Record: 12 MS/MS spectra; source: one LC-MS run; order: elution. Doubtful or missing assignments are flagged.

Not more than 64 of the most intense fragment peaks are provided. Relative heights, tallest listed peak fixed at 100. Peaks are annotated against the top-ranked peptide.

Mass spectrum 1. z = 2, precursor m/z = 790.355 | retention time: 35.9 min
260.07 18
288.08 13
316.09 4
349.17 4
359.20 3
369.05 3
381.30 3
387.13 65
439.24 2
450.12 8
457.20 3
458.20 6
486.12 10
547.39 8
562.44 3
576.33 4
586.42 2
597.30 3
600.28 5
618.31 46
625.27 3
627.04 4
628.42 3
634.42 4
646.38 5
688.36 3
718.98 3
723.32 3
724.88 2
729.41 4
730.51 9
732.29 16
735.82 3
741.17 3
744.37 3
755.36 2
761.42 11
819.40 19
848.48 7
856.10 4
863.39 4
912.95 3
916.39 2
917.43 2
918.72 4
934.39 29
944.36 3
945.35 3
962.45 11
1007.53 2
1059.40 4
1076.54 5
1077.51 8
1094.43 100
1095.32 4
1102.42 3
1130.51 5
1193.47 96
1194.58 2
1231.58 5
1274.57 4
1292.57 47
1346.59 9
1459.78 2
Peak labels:
y10: 1094.43
y11: 1193.47
b3: 387.13
y12: 1292.57
y6: 618.31
y9: 934.39
y8: 819.40
a2: 260.07
y7: 732.29
b2: 288.08
b8: 962.45
b6: 761.42
b4: 486.12
b12: 1346.59
y10-NH3: 1077.51
y4: 450.12
b7: 848.48
a4: 458.20
b10: 1130.51
y6-H2O: 600.28
b11: 1231.58
b5: 646.38
y3: 349.17
y12-H2O: 1274.57
b9: 1059.40
y10 isotope: 1095.32
a3: 359.20
b8-NH3: 945.35
y11++: 597.30
b5-H2O: 628.42
b8-H2O: 944.36
y9-H2O: 916.39
y11 isotope: 1194.58
Proposed sequence: C[Propionamide]LVVC[Carbamidomethyl]DSNPATDSK
Estimated probability: 75%
Precursor neutral mass: 1578.695 Da

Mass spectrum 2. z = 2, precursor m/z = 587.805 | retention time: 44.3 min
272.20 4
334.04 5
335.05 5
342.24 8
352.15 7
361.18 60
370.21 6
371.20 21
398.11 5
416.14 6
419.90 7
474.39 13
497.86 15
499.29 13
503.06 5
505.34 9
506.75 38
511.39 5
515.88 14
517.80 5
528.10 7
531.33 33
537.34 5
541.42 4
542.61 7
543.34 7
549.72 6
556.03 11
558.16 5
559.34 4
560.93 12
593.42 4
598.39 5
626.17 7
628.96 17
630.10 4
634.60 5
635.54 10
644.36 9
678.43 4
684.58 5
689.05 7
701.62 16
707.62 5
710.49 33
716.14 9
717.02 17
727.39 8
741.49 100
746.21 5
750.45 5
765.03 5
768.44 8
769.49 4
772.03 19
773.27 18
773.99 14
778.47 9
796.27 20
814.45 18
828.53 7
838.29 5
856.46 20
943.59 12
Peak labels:
y7: 741.49
y3: 361.18
y5: 531.33
y7++: 371.20
y8: 856.46
b9: 814.45
y10++: 515.88
y4: 474.39
y9: 943.59
b7: 644.36
b5-H2O: 416.14
Proposed sequence: GSSSS[Formyl]PLGISVR
Estimated probability: 60%
Alternatives: GSSS[Formyl]SPLGISVR [20%]
Precursor neutral mass: 1173.595 Da

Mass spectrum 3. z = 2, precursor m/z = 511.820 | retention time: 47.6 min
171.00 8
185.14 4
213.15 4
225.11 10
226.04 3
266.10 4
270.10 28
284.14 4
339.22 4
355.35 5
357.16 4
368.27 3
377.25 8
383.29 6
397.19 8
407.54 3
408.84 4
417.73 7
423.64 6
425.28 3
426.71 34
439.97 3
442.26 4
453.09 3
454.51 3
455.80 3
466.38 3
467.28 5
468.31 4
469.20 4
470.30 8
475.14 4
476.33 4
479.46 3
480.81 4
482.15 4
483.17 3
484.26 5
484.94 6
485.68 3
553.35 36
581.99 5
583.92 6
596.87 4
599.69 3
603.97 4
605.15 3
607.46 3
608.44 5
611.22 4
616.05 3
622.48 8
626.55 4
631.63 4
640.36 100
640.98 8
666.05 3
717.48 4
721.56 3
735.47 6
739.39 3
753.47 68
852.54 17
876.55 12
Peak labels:
b5: 553.35
y7++: 426.71
y7: 852.54
b8: 876.55
y4: 470.30
b2: 171.00
b4: 397.19
b3-H2O: 266.10
b3: 284.14
y6: 739.39
Proposed sequence: VAIIRT[Formyl]PPK
Estimated probability: 70%
Alternatives: VAIIRTPPK[Formyl] [20%]
Precursor neutral mass: 1021.625 Da

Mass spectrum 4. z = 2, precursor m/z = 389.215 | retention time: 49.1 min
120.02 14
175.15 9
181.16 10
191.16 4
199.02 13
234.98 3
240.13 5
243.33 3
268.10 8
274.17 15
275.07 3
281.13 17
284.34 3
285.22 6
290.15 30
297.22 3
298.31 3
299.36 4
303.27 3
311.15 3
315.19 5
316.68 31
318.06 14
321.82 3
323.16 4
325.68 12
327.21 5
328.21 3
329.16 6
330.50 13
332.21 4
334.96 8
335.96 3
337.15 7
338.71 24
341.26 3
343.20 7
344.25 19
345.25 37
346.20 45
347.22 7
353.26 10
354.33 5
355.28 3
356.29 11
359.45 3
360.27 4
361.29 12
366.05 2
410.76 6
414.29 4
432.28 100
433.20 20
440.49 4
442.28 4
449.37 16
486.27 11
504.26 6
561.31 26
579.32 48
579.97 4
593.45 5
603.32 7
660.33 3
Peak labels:
y4: 432.28
y5: 579.32
b3: 346.20
y3: 345.25
y6-H2O++: 316.68
y5++: 290.15
y5-H2O: 561.31
y2: 274.17
imm. F: 120.02
a3: 318.06
b2: 199.02
y6++: 325.68
b5-H2O: 486.27
b2-H2O: 181.16
y1: 175.15
b6: 603.32
b5: 504.26
y3-H2O: 327.21
y4-H2O: 414.29
Proposed sequence: [Formyl]-VAFSAVR
Estimated probability: 90%
Formula: C35H56N10O10
Monoisotopic mass: 776.4181 Da
Cleavages seen: 6 of 6
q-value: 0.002
Precursor neutral mass: 776.415 Da

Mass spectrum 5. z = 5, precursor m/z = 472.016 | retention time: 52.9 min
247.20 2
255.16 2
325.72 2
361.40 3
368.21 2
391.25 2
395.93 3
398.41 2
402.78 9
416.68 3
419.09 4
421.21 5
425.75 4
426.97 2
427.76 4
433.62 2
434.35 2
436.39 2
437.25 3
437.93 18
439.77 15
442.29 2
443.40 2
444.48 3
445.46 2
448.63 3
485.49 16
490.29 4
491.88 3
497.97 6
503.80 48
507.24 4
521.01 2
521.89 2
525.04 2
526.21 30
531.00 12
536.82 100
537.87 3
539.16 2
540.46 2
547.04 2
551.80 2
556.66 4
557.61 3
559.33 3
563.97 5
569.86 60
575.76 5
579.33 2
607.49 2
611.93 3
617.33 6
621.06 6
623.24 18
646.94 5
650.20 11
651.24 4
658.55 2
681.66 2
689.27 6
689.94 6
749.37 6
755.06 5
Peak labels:
y13+++: 536.82
y12+++: 503.80
b11++: 623.24
b12-H2O++ or b12-NH3++: 650.20
b7: 749.37
Proposed sequence: GDVFT[Dehydrated]C[Carbamidomethyl]SVMHEALHNHYTQK
Estimated probability: 20%
Alternatives: GDVFTC[Carbamidomethyl]S[Dehydrated]VMHEALHNHYTQK [15%]
Precursor neutral mass: 2355.044 Da

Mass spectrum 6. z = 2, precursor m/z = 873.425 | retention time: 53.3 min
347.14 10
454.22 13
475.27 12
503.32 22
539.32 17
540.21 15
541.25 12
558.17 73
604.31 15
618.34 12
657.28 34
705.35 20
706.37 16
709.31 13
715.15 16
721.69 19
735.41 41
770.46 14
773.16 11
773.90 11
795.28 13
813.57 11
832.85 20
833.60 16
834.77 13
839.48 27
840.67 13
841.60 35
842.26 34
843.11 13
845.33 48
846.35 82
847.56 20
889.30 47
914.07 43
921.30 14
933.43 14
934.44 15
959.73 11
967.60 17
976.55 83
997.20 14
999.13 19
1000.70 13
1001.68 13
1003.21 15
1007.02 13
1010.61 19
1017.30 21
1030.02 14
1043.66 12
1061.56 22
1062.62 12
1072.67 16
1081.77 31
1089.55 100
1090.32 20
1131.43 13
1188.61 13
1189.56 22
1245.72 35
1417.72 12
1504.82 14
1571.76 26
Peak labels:
y9: 1089.55
y8: 976.55
y7-NH3: 846.35
b6: 558.17
y6: 735.41
y11: 1245.72
b7: 657.28
b15: 1571.76
y5: 604.31
b8: 770.46
y10: 1188.61
y4: 475.27
y3: 347.14
Proposed sequence: [Formyl]-EAASNGVLIQMEKGDR
Estimated probability: 60%
Alternatives: EAAS[Formyl]NGVLIQMEKGDR [20%]
Precursor neutral mass: 1744.835 Da

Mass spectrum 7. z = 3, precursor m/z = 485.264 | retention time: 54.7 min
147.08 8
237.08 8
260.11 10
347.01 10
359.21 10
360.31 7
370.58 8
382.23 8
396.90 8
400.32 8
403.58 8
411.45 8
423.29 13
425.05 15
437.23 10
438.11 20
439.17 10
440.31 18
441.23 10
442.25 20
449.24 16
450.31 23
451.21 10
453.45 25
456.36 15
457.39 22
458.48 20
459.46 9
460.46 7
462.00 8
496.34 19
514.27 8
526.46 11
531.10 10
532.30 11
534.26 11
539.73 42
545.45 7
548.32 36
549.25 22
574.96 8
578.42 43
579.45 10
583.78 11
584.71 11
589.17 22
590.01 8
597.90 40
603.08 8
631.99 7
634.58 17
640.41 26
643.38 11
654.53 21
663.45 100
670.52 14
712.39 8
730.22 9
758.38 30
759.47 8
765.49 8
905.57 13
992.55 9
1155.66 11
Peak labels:
y11++: 663.45
y9++: 578.42
b9-H2O++ or b9-NH3++: 539.73
b10++: 597.90
b9++: 548.32
y6: 758.38
y7++: 453.45
b11++ or y11-H2O++: 654.53
y4: 496.34
y7: 905.57
y5: 643.38
b5-NH3: 532.30
y9: 1155.66
y3: 359.21
y2: 260.11
y8: 992.55
y6 isotope: 759.47
y1: 147.08
Proposed sequence: KGIYSFS[Formyl]FHVIK
Estimated probability: 85%
Formula: C71H104N16O17
Monoisotopic mass: 1452.7765 Da
Cleavages seen: 10 of 11
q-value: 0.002
Precursor neutral mass: 1452.770 Da

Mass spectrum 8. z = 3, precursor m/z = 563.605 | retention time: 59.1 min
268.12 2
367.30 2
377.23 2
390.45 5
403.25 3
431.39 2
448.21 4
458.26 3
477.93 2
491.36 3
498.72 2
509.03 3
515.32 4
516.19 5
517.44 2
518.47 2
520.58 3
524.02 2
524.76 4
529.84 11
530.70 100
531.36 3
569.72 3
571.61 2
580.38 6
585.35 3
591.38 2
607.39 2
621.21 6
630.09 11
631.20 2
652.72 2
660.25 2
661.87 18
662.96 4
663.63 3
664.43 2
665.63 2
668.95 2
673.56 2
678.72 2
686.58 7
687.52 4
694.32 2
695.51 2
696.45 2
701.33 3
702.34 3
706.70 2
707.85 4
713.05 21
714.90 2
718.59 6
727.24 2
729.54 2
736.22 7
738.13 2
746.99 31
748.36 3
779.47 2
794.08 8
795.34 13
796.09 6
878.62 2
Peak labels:
y13+++: 530.70
y12++: 746.99
y10++: 661.87
y13++: 795.34
y9++: 580.38
y4: 448.21
y5: 585.35
y6: 748.36
Proposed sequence: VPGLYYFTYHASS[Formyl]R
Estimated probability: 45%
Alternatives: VPGLYYFTYHAS[Formyl]SR [45%]
Precursor neutral mass: 1687.793 Da

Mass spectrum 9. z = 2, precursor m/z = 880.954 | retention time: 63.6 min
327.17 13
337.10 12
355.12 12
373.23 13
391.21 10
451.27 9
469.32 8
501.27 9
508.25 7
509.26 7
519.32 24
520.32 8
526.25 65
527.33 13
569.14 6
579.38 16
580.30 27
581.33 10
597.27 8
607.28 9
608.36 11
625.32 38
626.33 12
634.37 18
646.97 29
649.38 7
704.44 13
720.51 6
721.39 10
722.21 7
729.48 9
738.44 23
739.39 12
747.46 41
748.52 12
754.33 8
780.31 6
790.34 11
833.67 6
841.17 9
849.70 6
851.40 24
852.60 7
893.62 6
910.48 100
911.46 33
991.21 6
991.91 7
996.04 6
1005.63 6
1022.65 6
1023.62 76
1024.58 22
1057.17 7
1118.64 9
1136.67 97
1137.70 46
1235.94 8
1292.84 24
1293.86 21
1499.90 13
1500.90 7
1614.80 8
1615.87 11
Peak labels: no ion series assigned
Proposed sequence: no peptide assigned
Precursor neutral mass: 1759.893 Da

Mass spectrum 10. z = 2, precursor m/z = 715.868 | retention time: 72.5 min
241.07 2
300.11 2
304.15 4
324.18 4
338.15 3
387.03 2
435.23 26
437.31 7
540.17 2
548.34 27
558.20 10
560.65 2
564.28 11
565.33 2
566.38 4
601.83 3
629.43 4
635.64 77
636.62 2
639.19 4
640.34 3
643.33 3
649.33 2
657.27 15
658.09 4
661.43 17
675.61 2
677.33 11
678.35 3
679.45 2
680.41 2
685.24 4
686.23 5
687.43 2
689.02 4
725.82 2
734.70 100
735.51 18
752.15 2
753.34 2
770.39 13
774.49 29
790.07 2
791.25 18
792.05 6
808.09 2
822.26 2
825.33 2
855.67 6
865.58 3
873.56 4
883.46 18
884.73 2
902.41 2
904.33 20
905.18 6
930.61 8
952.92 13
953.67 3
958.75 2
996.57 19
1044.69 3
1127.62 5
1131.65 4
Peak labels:
y6: 774.49
y4: 548.34
y3: 435.23
b10: 996.57
b9: 883.46
y5: 661.43
b7: 657.27
b8: 770.39
b6: 558.20
y8: 930.61
y7++: 437.31
b11: 1127.62
y10: 1131.65
b7 isotope: 658.09
y10++: 566.38
y7: 873.56
y2: 304.15
b9-H2O: 865.58
y9: 1044.69
y11++: 601.83
y5-H2O: 643.33
b8-NH3: 753.34
b3: 300.11
Proposed sequence: [Formyl]-EAASNGVLLLMER
Estimated probability: 90%
Formula: C60H103N17O21S
Monoisotopic mass: 1429.7235 Da
Cleavages seen: 10 of 12
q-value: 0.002
Precursor neutral mass: 1429.721 Da

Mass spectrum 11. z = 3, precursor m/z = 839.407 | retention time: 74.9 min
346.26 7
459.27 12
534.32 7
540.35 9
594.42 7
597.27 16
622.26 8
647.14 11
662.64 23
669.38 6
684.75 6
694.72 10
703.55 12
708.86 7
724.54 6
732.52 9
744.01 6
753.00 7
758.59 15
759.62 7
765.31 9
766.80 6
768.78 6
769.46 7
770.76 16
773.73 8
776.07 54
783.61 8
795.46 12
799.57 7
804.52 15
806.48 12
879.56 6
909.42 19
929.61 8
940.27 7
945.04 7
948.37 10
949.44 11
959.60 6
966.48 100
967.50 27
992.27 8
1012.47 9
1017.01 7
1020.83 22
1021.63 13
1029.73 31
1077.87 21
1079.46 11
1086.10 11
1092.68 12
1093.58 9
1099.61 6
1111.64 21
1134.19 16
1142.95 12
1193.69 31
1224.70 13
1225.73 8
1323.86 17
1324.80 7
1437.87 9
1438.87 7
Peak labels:
y8: 966.48
b13++: 776.07
y17++: 1029.73
y10: 1193.69
y8 isotope: 967.50
b11++: 662.64
b9: 1111.64
y7: 909.42
b11: 1323.86
y10++: 597.27
b14++: 804.52
b10: 1224.70
b4: 459.27
y19++: 1142.95
y6: 795.46
y12++: 703.55
y11++: 647.14
y18++: 1086.10
y9: 1079.46
y8-NH3: 949.44
y16++ or y8-H2O: 948.37
b8: 1012.47
b12: 1437.87
y9++: 540.35
b5: 622.26
b10 isotope: 1225.73
b17++: 992.27
a5: 594.42
b12 isotope: 1438.87
y4: 534.32
y13++: 753.00
b3: 346.26
b11 isotope: 1324.80
b6: 769.46
y13-H2O++: 744.01
Proposed sequence: TMIIYFDQVLVNIGNNFDS[Formyl]ER
Estimated probability: 85%
Formula: C112H170N28O36S
Monoisotopic mass: 2515.2053 Da
Cleavages seen: 14 of 20
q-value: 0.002
Precursor neutral mass: 2515.199 Da

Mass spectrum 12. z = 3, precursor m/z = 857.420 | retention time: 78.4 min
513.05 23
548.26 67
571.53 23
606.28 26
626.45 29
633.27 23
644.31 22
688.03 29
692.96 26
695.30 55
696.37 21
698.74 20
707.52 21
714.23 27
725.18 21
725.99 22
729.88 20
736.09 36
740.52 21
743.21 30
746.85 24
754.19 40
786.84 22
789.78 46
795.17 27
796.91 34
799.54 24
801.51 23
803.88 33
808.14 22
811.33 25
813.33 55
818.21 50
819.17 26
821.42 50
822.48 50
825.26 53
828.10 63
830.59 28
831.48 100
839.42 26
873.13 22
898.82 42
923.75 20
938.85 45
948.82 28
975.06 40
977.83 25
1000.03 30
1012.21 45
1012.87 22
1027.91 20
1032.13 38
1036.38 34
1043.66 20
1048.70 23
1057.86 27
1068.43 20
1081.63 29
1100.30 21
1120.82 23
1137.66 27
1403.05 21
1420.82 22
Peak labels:
y5: 548.26
y6: 695.30
b16++: 825.26
b18++: 938.85
b19++: 1012.21
b15-H2O++: 743.21
b6: 626.45
b17-H2O++: 873.13
y6 isotope: 696.37
y9: 1068.43
Proposed sequence: [Formyl]-NSLLGIEGANSIFTGFLLFPDMDA
Estimated probability: 30%
Precursor neutral mass: 2569.238 Da

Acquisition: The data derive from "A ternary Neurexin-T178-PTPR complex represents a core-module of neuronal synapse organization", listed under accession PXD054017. Species listed for the study: Mus musculus and Rattus norvegicus. Conditions of this sample: material: brain membrane fraction; treatment: affinity purification with anti-CBLN4; method: Orbitrap Elite, CID top10. Enzymatic digestion was performed using trypsin. The fragments were produced by CID. Expect fragment mass errors of up to 0.5 m/z.